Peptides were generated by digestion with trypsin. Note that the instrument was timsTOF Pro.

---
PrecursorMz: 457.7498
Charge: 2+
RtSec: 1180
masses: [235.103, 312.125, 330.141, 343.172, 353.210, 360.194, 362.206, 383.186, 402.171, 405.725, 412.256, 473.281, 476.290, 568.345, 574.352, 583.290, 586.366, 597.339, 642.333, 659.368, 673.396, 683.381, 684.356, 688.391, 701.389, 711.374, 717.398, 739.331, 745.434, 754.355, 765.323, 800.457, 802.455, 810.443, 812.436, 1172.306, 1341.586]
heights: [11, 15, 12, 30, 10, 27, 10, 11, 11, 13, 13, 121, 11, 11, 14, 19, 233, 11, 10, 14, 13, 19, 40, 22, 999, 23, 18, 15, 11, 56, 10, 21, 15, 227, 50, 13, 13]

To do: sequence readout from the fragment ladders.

The precursor sits at m/z 457.7498 with charge 2+, so the neutral mass is 913.485 Da.

y ions: C-terminus first, starting mass water plus a proton (19.018):
y(n) 360.194: +341.176 = an open gap
y(n) 473.281: +113.087 = L/I
y(n) 586.366: +113.085 = L/I
y(n) 701.389: +115.023 = D
y(n) 800.457: +99.068 = V
How far from the last y ion to MH+? 114.04 = N

Partial sequence: NVDLL[341.176]. Any L could be I.

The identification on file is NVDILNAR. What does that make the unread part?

NAR weighs 341.181, for the gap of 341.176.
Total: 913.498 Da calculated, 913.485 Da from the precursor.

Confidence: confident
Explained peaks:
360.194	y3
473.281	y4
586.366	y5
701.389	y6
800.457	y7
343.172	y3-NH3
683.381	y6-H2O
684.356	y6-NH3
412.256	int. ILNA